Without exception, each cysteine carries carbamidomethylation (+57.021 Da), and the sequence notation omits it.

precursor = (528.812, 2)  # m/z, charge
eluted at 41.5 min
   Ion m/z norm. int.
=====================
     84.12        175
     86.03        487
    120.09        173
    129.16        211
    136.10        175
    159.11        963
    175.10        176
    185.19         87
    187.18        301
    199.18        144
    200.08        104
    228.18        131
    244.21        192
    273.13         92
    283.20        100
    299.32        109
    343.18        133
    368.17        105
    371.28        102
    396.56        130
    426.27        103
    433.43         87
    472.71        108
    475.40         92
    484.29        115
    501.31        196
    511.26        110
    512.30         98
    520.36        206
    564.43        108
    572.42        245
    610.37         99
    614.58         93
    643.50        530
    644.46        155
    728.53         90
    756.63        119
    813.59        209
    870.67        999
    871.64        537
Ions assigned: [(870.67, "y9"), (159.11, "a2"), (871.64, "y9 M+1"), (643.50, "y6"), (86.03, "imm. L/I"), (187.18, "b2"), (572.42, "y5"), (813.59, "y8"), (501.31, "y4"), (244.21, "b3"), (175.10, "y1"), (644.46, "y6 M+1"), (756.63, "y7"), (283.20, "b4-H2O")]
Ranked matches:
1. SVGGLAAQVVR - 99%
PTMs: none
Theoretical neutral mass: 1055.6087 Da
Explained intensity: 62%
From protein: 50S ribosomal protein L13, putative (TGME49_225240, A0A125YJY5)
Location: 77-87
Species: Toxoplasma gondii

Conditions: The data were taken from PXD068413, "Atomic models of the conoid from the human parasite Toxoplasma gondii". In terms of species, the sample is from Toxoplasma gondii. The digesting enzyme was trypsin. Instrument: Orbitrap Eclipse. MS2 resolution: low (0.5 m/z tolerance).